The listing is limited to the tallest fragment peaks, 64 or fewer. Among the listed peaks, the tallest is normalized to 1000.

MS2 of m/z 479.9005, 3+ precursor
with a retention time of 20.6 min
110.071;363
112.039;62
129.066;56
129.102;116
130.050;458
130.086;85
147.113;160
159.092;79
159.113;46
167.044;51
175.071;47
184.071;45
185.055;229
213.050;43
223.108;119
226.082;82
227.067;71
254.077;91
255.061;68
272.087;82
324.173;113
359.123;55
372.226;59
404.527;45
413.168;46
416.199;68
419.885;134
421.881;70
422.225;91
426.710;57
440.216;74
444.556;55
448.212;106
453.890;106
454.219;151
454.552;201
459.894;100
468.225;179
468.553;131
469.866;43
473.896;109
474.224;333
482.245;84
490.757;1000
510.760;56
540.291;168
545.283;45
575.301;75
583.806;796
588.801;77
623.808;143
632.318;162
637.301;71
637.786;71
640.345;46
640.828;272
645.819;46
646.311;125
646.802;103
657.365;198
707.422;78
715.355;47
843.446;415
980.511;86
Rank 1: (+42.01)-DNSVHWERPQK (firm, 99%)
Bonds covered: 8 of 10; Organism: Homo sapiens; Measured neutral mass: 1436.680 Da
Annotation:
110.071;363 [immonium H]
112.039;62 [unknown]
129.066;56 [unknown]
129.102;116 [y1-H2O]
130.050;458 [a1]
130.086;85 [y1-NH3]
147.113;160 [y1]
159.092;79 [immonium W]
159.113;46 [unknown]
167.044;51 [unknown]
175.071;47 [unknown]
184.071;45 [unknown]
185.055;229 [unknown]
213.050;43 [unknown]
223.108;119 [unknown]
226.082;82 [unknown]
227.067;71 [unknown]
254.077;91 [b2-H2O]
255.061;68 [b2-NH3]
272.087;82 [b2]
324.173;113 [unknown]
359.123;55 [b3]
372.226;59 [y3]
404.527;45 [unknown]
413.168;46 [unknown]
416.199;68 [unknown]
419.885;134 [unknown]
421.881;70 [unknown]
422.225;91 [y6++]
426.710;57 [unknown]
440.216;74 [unknown]
444.556;55 [unknown]
448.212;106 [unknown]
453.890;106 [unknown]
454.219;151 [unknown]
454.552;201 [unknown]
459.894;100 [unknown]
468.225;179 [unknown]
468.553;131 [unknown]
469.866;43 [unknown]
473.896;109 [parent-H2O+++]
474.224;333 [parent-NH3+++]
482.245;84 [y7-NH3++]
490.757;1000 [y7++]
510.760;56 [unknown]
540.291;168 [y8++]
545.283;45 [unknown]
575.301;75 [unknown]
583.806;796 [y9++]
588.801;77 [unknown]
623.808;143 [unknown]
632.318;162 [y10-NH3++]
637.301;71 [unknown]
637.786;71 [b10-NH3++]
640.345;46 [y5-NH3]
640.828;272 [y10++]
645.819;46 [unknown]
646.311;125 [unknown]
646.802;103 [unknown]
657.365;198 [y5]
707.422;78 [unknown]
715.355;47 [unknown]
843.446;415 [y6]
980.511;86 [y7]

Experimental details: Organism: Homo sapiens. The digestion used trypsin. Ions fragmented via HCD.